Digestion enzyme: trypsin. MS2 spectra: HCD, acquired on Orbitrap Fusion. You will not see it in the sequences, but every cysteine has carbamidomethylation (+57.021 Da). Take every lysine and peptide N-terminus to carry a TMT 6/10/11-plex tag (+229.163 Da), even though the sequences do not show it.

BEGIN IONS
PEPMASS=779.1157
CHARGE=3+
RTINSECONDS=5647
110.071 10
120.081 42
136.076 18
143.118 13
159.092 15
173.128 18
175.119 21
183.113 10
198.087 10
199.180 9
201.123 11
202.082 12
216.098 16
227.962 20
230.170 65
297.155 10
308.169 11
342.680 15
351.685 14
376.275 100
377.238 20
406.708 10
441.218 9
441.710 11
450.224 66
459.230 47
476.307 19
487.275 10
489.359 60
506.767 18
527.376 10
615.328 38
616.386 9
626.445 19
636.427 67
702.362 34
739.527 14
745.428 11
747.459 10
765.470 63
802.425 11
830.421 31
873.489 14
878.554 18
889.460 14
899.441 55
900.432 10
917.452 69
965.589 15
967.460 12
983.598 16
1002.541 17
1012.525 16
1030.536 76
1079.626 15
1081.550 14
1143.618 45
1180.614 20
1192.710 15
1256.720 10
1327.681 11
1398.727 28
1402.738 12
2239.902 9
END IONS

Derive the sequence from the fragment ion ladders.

The precursor m/z of 779.1157 at charge 3+ translates to a neutral mass of 2334.325 Da.

The y ladder begins at 19.018 (water plus a proton) and is read from the C-terminus:
y1 376.275: +357.257 = K(+229.16)
y2 489.359: +113.084 = L/I
y3 636.427: +147.068 = F
y4 765.470: +129.043 = E
y5 878.554: +113.084 = L/I
y6 965.589: +87.035 = S
y7 1079.626: +114.037 = N
y8 1192.710: +113.084 = L/I
What remains between the final y ion and the whole peptide (MH+)? 1142.62 = an open gap

b series | from N-terminus | start H+ (1.007):
b2 487.275: +486.268 = possibly A + W, or E + Q, after taking off the terminal +229.16 (order not shown)
b3 615.328: +128.053 = Q
b4 702.362: +87.034 = S
b5 830.421: +128.059 = Q
b6 917.452: +87.031 = S
b7 1030.536: +113.084 = L/I
b8 1143.618: +113.082 = L/I

From these steps alone: [486.268]QSQSLLLNSLEFLK. L = Leu or Ile.

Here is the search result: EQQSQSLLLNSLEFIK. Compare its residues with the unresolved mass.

486.268: [+229.1629]-EQ, 486.264 by calculation
The whole peptide comes to 2334.320 Da, against 2334.325 measured.

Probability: 99%
Fragment annotation:
y1	376.28
b7	1030.54
b6	917.45
y3	636.43
cleaved tag	230.17
y4	765.47
y2	489.36
b6-H2O	899.44
b8	1143.62
Imm-F	120.08
b3	615.33
b4	702.36
b5	830.42
y5	878.55
internal-SL-CO	173.13
a7	1002.54
internal-QS	216.10
b7-H2O	1012.53
y7	1079.63
y8	1192.71
y6	965.59
a6	889.46
internal-NS	202.08
a5	802.43
internal-SL	201.12
y4-H2O	747.46
internal-QS-H2O	198.09
b6-NH3	900.43
b2	487.28
internal-SL-H2O	183.11